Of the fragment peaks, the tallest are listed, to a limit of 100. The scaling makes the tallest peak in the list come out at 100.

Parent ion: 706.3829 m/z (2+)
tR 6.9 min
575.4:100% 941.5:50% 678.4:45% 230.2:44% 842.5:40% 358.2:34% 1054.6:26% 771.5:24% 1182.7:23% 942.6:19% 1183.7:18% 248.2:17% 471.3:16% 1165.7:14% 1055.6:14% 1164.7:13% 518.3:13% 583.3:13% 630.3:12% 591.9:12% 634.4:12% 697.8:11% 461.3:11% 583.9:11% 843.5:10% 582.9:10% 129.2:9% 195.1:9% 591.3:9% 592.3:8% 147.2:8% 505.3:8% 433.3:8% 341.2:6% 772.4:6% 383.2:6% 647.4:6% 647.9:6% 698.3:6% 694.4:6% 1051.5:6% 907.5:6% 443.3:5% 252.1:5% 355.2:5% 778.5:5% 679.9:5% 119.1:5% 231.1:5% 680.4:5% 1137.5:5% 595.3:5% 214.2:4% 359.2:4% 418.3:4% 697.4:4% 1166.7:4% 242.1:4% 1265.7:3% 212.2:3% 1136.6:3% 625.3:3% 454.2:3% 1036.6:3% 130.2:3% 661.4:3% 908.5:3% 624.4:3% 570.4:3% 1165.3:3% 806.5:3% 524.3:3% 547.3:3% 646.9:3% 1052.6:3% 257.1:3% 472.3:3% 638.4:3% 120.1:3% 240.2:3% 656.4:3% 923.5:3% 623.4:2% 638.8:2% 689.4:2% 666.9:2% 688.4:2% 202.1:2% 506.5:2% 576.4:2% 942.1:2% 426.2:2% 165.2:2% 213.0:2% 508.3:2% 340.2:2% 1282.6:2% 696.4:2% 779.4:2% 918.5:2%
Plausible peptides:
  TQQIVAHESGITK, probability 0.99
Modified residues: none
Elemental formula: C60H102N18O21
Mass error: +3.2 ppm
Intensity explained: 54%
Cleavages seen: 11 of 12
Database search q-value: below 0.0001
Neutral mass: 1410.751 Da
Residues whose order the peaks leave open: T1-Q2
Peak identities: 941.5 -> y9 | 230.2 -> b2 | 842.5 -> y8 | 358.2 -> b3 | 1054.6 -> y10 | 771.5 -> y7 | 1182.7 -> y11 | 1183.7 -> y11 iso1 | 248.2 -> y2 | 471.3 -> b4 | 1165.7 -> y11-NH3 | 1055.6 -> y10 iso1 | 1164.7 -> b11 | 591.9 -> y11 2+ | 634.4 -> y6 | 843.5 -> y8 iso1 | 582.9 -> b11 2+ or y11-H2O 2+ | 129.2 -> y1-H2O | 147.2 -> y1 | 505.3 -> y5 | 341.2 -> b3-NH3 | 772.4 -> y7 iso1 | 1051.5 -> b10 | 907.5 -> b8 | 443.3 -> a4 | 778.5 -> b7 | 359.2 -> b3 iso1 | 418.3 -> y4 | 1166.7 -> y11-NH3 iso1 | 1265.7 -> b12 | 212.2 -> b2-H2O | 1136.6 -> a11 | 454.2 -> b4-NH3 | 1036.6 -> y10-H2O | 908.5 -> b8 iso1 | 624.4 -> b6-NH3 | 570.4 -> b5 | 1052.6 -> b10 iso1 | 472.3 -> b4 iso1 | 923.5 -> y9-H2O | 623.4 -> b6-H2O | 202.1 -> a2 | 506.5 -> y5 iso1 | 340.2 -> b3-H2O | 779.4 -> b7 iso1

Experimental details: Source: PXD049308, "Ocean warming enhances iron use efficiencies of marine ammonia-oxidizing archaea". The sample was prepared from Nitrosopumilus maritimus SCM1. Recorded for this sample: strain: SCM1; material: whole cells; medium: trace metal clean medium with 1 mM ammonia. Proteolysis was carried out with trypsin. Instrument of acquisition: Orbitrap Fusion. The fragment scans are low resolution (about ±0.5 m/z).